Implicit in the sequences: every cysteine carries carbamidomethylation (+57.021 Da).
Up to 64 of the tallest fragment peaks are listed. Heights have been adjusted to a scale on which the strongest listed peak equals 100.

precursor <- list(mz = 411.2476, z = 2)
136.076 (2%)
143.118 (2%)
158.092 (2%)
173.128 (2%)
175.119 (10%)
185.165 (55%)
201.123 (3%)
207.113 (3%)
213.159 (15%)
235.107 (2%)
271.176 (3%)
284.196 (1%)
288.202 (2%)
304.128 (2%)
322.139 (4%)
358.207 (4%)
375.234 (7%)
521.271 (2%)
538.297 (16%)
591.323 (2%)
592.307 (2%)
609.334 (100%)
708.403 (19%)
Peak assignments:
Y immonium: 136.076
y1-NH3: 158.092
int(SI-CO): 173.128
y1: 175.119
a2: 185.165
int(SI): 201.123
int(AY-CO): 207.113
b2: 213.159
int(AY): 235.107
y2-NH3: 271.176
b3: 284.196
y2: 288.202
int(AYS-H2O): 304.128
int(AYS): 322.139
y3-NH3: 358.207
y3: 375.234
y4-NH3: 521.271
y4: 538.297
y5-H2O: 591.323
y5-NH3: 592.307
y5: 609.334
y6: 708.403
Candidate: LVAYSIR, probability 0.99
PTMs: none | Chemical formula: C38H64N10O10 | Calculated monoisotopic mass: 820.4807 Da | Mass error: -0.1 ppm | Matched intensity: 99% | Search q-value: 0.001 | From protein: Fetuin-B (fetub.L, A0A1L8GA27) | Location: 21-27 | Neutral mass: 820.481 Da | Order taken from the database: none

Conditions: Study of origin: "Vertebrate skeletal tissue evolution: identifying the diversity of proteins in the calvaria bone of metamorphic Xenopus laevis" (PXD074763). organism=Xenopus laevis. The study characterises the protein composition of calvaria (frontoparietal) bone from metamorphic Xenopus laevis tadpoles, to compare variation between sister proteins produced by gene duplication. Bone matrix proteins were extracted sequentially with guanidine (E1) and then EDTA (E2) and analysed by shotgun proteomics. Conditions of this sample: material: calvaria bone (frontoparietal); time: stage NF60 (metamorphic tadpole). Enzyme: trypsin. Spectrometer: Q Exactive HF-X. Charge deconvolution was applied to those fragments whose charge was readable.